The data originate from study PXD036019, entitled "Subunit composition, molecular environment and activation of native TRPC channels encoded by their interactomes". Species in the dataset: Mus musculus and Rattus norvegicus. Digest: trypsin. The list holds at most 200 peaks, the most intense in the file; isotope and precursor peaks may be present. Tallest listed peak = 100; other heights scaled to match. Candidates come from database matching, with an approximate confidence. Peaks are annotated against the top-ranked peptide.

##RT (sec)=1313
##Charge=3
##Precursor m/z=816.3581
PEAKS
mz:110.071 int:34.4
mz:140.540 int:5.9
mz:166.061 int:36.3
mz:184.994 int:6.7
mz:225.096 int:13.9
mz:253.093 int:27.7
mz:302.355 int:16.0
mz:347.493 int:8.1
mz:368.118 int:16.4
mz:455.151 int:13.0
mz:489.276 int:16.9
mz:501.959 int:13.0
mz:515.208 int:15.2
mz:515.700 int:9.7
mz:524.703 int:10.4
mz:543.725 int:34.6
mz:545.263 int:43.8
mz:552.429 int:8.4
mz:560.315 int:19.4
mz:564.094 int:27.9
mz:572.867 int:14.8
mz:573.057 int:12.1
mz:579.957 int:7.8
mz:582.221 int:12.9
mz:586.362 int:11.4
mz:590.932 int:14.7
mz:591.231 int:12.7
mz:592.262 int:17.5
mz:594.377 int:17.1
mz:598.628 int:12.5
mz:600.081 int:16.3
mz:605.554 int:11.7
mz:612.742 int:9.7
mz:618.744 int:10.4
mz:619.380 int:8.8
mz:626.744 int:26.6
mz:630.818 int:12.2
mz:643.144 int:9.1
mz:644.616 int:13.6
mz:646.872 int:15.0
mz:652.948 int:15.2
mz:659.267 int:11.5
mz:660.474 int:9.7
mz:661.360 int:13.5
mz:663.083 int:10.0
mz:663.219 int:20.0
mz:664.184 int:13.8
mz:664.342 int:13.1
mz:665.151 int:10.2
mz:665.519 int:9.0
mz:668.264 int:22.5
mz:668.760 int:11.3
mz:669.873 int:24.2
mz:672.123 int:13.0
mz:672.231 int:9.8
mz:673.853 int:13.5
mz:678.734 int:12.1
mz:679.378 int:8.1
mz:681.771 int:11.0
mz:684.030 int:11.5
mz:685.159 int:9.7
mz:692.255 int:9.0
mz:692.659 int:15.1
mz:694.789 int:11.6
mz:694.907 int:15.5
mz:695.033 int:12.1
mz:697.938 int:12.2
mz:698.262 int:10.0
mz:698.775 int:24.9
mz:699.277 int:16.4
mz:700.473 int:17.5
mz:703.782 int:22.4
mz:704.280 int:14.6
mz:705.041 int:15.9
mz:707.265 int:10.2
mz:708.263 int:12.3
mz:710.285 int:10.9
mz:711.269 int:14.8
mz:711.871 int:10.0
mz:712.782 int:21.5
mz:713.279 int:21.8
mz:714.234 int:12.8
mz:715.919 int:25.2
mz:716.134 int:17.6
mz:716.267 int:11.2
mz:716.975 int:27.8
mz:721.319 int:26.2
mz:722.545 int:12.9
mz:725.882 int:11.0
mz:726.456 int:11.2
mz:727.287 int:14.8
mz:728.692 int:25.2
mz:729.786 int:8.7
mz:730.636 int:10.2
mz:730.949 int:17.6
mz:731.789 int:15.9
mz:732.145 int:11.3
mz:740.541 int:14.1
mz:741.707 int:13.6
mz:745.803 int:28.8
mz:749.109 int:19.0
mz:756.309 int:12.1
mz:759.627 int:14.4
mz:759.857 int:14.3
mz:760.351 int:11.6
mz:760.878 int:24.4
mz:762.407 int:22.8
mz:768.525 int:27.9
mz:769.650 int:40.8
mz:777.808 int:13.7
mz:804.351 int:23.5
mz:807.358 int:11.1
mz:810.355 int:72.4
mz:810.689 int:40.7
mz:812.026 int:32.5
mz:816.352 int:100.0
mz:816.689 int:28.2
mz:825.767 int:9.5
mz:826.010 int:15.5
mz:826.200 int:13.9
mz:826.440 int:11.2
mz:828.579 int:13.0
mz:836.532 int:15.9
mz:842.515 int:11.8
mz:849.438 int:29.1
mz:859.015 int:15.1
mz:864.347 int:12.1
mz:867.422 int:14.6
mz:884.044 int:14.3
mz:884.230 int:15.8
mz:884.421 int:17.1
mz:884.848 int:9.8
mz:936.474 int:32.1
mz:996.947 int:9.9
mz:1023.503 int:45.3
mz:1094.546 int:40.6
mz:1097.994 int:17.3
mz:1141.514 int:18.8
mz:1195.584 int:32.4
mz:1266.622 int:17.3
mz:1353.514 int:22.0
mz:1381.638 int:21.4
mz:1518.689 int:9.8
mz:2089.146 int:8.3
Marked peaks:
m/z 110.071: Imm-H
m/z 166.061: b1
m/z 225.096: a2
m/z 253.093: b2
m/z 368.118: b3
m/z 455.151: b4
m/z 489.276: y5
m/z 524.703: b10-H2O 2+
m/z 560.315: y6
m/z 582.221: b11-H2O 2+
m/z 591.231: b11 2+
m/z 626.744: b12 2+
m/z 661.360: y7
m/z 668.264: b13-H2O 2+
m/z 668.760: b13-H2O 2+ isotope
m/z 703.782: b14-H2O 2+
m/z 704.280: b14-H2O 2+ isotope
m/z 712.782: b14 2+
m/z 713.279: b14 2+ isotope
m/z 714.234: b7
m/z 756.309: b15 2+
m/z 759.857: y16 2+
m/z 760.351: y16 2+ isotope
m/z 762.407: y8
m/z 810.355: precursor-H2O 3+
m/z 810.689: precursor-H2O 3+ isotope
m/z 816.352: precursor 3+
m/z 816.689: precursor 3+ isotope
m/z 849.438: y9
m/z 867.422: y18 2+
m/z 884.848: b18-H2O 2+
m/z 936.474: y10
m/z 996.947: y21 2+
m/z 1023.503: y11
m/z 1094.546: y12
m/z 1097.994: y23 2+
m/z 1141.514: y24 2+
m/z 1195.584: y13
m/z 1266.622: y14
m/z 1353.514: b13
m/z 1381.638: y15
m/z 1518.689: y16
Proposed peptides:
* [+27.9949]-HSDSGSDSKHDATASSSTTAAATAR	55%
* HS[+27.9949]DSGSDSKHDATASSSTTAAATAR	25%
Measured neutral mass: 2446.052 Da